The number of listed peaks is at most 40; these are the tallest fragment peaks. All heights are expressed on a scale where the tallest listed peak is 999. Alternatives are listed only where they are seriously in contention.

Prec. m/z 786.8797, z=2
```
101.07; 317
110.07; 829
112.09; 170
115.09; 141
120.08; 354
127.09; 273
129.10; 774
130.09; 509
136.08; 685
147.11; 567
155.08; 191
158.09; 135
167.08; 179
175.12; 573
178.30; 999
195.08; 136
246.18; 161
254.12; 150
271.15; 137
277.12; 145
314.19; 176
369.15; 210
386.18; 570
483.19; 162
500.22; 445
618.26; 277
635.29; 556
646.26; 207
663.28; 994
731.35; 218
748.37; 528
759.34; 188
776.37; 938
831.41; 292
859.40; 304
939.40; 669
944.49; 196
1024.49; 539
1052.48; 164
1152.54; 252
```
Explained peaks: 147.11 [y1 +K], 246.18 [y2 +V], 271.15 [b2 +RN], 386.18 [b3 +D], 500.22 [b4 +N], 663.28 [b5 +Y], 776.37 [b6 +L], 939.40 [b7 +M(diox)], 1052.48 [b8 +L], 129.10 [y1-18], 130.09 [y1-17], 254.12 [b2-17], 369.15 [b3-17], 483.19 [b4-17], 646.26 [b5-17], 759.34 [b6-17], 635.29 [a5], 748.37 [a6], 1024.49 [a8], 277.12 [internal LM(diox)], 101.07 [imm(Q)], 112.09 [imm(R-17)], 136.08 [imm(Y)]
Ranked matches: {"RNDNYLM(diox)LQM(ox)VK": 0.90}
Mods: dioxidation on M7 and oxidation on M10 | Chemical formula: C65H109N19O22S2 | Matched intensity: 64% | Cleavages seen: 9 of 11 | Neutral mass: 1571.745 Da | Order not fixed by the main ion series: R1-N2, Q9-M10

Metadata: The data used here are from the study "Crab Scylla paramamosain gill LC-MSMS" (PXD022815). Sample source (organism): Scylla paramamosain. Protease: trypsin. Data were collected with HCD fragmentation on Orbitrap Fusion Lumos.